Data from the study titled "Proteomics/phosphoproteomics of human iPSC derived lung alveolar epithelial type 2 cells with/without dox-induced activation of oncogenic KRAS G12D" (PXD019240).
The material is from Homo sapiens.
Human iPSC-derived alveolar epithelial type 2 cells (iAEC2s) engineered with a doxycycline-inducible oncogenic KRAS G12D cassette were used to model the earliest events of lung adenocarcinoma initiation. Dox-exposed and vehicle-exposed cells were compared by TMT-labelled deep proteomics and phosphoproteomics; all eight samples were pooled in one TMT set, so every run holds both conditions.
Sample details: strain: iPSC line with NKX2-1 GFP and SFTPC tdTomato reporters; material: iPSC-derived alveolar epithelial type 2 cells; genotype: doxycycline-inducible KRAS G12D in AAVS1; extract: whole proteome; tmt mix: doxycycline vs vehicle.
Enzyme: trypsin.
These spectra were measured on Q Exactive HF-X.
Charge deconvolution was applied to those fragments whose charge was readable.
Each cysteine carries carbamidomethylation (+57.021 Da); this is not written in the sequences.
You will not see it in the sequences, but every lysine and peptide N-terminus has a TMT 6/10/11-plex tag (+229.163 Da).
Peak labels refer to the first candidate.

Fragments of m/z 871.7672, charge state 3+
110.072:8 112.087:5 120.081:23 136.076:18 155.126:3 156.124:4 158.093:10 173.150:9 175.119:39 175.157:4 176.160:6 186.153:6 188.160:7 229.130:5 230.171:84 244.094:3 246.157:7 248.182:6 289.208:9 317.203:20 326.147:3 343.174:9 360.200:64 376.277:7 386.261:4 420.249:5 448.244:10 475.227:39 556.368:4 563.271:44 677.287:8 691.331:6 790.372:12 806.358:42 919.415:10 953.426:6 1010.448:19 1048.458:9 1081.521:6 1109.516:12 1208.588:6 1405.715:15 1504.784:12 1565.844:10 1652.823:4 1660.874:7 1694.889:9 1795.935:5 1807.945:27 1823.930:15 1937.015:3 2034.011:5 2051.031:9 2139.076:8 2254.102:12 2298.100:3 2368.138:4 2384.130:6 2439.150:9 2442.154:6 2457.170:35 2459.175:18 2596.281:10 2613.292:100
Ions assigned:
- y1 +R, 175.12
- y2 +A, 246.16
- y3 +N, 360.20
- y4 +D, 475.23
- y6 +SD, 677.29
- y7 +I, 790.37
- y8 +E, 919.42
- y9 +E, 1048.46
- y10 +K, 1405.72
- y11 +V, 1504.78
- y13 +GV, 1660.87
- y14 +F, 1807.95
- y16 +QD, 2051.03
- b1 +S, 317.20
- b2 +M, 448.24
- b3 +D, 563.27
- b4 +Q, 691.33
- b5 +D, 806.36
- b6 +F, 953.43
- b7 +G, 1010.45
- b8 +V, 1109.52
- b9 +V, 1208.59
- b10 +K, 1565.84
- b11 +E, 1694.89
- b12 +E, 1823.93
- b13 +I, 1937.02
- b15 +SD, 2139.08
- b16 +D, 2254.10
- b17 +N, 2368.14
- y1-17, 158.09
- y2-17, 229.13
- y3-17, 343.17
- y16-17, 2034.01
- a1, 289.21
- a2, 420.25
- a8, 1081.52
- a12, 1795.94
- prec, 2613.29
- internal-DQ, 244.09
- immonium R-17, 112.09
- immonium F, 120.08
- whole tag, 230.17
Proposed sequence: SMDQDFGVVKEEISDDNAR (confidence 99%)
PTMs: only the fixed ones | Calculated mass: 2612.2794 Da | Precursor error: +0.1 ppm | Explained intensity: 81% | Bonds covered: 17 of 18 | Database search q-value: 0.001 | Protein match: Segment polarity protein dishevelled homolog DVL-2 (DVL2, O14641) | Protein positions: 59-77 | Observed mass: 2612.280 Da